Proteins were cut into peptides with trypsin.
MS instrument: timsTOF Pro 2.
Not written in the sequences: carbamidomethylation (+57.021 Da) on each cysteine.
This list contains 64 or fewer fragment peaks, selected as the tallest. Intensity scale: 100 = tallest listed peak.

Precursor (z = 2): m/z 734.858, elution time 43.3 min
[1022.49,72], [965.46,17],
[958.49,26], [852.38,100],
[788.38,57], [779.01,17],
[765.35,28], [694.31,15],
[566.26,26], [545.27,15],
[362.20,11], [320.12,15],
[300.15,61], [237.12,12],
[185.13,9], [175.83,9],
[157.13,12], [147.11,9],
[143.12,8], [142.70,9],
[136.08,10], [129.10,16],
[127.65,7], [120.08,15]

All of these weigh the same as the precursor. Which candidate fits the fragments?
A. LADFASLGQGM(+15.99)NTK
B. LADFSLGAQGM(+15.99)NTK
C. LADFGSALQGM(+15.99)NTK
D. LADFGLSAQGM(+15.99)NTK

(D)

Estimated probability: 0.99
Labelled peaks:
| m/z | ion |
|---|---|
| 120.08 | immonium F |
| 129.10 | y1-H2O |
| 147.11 | y1 |
| 157.13 | a2 |
| 185.13 | b2 |
| 300.15 | b3 |
| 320.12 | internal-DFG |
| 362.20 | y3 |
| 566.26 | y5 |
| 694.31 | y6 |
| 765.35 | y7 |
| 788.38 | y8-CH4SO |
| 852.38 | y8 |
| 958.49 | y10-CH4SO |
| 965.46 | y9 |
| 1022.49 | y10 |